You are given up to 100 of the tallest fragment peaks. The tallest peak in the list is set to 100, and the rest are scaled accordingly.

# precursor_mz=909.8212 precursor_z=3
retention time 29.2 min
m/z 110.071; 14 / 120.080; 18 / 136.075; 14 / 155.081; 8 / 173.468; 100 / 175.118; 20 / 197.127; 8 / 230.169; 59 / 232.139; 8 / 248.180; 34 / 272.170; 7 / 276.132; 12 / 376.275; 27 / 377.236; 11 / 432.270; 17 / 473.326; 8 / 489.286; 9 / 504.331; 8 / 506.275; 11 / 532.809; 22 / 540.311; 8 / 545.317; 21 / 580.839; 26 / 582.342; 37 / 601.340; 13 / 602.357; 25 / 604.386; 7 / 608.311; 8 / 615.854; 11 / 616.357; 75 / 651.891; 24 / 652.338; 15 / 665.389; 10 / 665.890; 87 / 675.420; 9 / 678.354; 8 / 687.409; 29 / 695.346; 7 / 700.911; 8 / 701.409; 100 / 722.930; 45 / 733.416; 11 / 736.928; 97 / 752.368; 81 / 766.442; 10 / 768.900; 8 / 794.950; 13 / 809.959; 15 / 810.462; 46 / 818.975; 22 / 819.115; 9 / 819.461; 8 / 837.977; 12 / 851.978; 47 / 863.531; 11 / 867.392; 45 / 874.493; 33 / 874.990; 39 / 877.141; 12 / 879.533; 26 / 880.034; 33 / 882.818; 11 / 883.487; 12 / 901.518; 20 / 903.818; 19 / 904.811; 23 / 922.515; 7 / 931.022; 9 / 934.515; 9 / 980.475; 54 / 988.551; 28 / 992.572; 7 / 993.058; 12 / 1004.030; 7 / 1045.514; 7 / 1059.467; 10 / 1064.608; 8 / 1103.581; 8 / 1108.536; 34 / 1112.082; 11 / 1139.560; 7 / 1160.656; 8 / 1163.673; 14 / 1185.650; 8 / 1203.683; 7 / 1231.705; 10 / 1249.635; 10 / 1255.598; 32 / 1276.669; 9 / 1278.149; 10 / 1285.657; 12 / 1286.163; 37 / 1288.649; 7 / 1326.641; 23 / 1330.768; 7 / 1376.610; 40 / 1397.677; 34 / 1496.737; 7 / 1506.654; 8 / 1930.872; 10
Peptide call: [TMT6plex]-FEK[TMT6plex]PEAAVAAFQLDGSTFQGR
Chance of being right: 99%
Also possible: nothing close
Cleavages seen: 17 of 20; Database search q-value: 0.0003; Protein match: Multiple RNA-binding domain-containing protein 1 (CTHT_0058230, G0SCS2); Location: 357-377
Peak labels: 701.409 -> b9++, 736.928 -> b10++, 665.890 -> b8++, 752.368 -> y7, 616.357 -> b7++, 230.169 -> whole tag, 980.475 -> y9, 810.462 -> b11++, 867.392 -> y8, 874.990 -> b12++ M+1, 1108.536 -> y10, 1397.677 -> y13, 874.493 -> b12++, 1255.598 -> y11, 988.551 -> b14++, 580.839 -> b6++, 1326.641 -> y12, 545.317 -> b5++, 175.118 -> y1, 903.818 -> p-H2O+++, 120.080 -> immonium F, 432.270 -> b3++, 276.132 -> int(FQ), 506.275 -> b2, 377.236 -> b1, 863.531 -> b3, 1231.705 -> b7, 931.022 -> b13++, 232.139 -> y2, 608.311 -> y5, 1160.656 -> b6, 1330.768 -> b8, 1496.737 -> y14, 922.515 -> b13-NH3++, 695.346 -> y6

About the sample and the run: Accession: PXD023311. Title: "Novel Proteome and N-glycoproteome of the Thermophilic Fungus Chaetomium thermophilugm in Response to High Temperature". In terms of species, the sample is from Thermochaetoides thermophila. Sample details: strain: CGMCC 3.17990; material: mycelium; medium: CCM medium; time: 3 days growth; temperature: 30, 50 and 55 °C mixed in one TMT set; fraction: 12. The digest was prepared with trypsin. Run on Q Exactive Plus, fragmented with HCD.